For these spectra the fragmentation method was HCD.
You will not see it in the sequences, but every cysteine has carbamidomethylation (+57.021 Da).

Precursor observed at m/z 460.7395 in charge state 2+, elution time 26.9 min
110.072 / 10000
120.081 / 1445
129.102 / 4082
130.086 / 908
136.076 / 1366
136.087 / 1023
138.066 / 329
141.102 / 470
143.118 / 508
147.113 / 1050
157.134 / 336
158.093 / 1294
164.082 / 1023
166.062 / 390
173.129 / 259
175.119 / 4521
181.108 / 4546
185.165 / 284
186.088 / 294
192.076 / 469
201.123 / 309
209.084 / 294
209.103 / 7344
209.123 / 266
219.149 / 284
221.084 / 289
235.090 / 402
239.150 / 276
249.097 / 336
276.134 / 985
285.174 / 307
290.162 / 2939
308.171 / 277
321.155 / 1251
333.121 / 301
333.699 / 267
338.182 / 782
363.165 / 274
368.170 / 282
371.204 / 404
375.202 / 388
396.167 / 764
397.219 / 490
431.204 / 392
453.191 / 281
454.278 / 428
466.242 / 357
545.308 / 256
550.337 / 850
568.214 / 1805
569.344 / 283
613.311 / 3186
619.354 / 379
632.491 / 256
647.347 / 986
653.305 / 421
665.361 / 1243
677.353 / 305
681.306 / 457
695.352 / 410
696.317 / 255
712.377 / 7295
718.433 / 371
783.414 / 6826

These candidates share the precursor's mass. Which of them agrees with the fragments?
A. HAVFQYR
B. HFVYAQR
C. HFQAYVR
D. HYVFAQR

A fits best. How many b and y ions match? 8 for A, 2 for B, 2 for C and 2 for D.

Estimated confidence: 99%
Annotated peaks:
* 175.119 = y1
* 338.182 = y2
* 466.242 = y3
* 613.311 = y4
* 712.377 = y5
* 783.414 = y6
* 209.103 = b2
* 308.171 = b3
* 158.093 = y1-17
* 321.155 = y2-17
* 695.352 = y5-17
* 290.162 = b3-18
* 181.108 = a2
* 276.134 = internal-FQ
* 375.202 = internal-VFQ
* 110.072 = immonium H
* 120.081 = immonium F
* 136.076 = immonium Y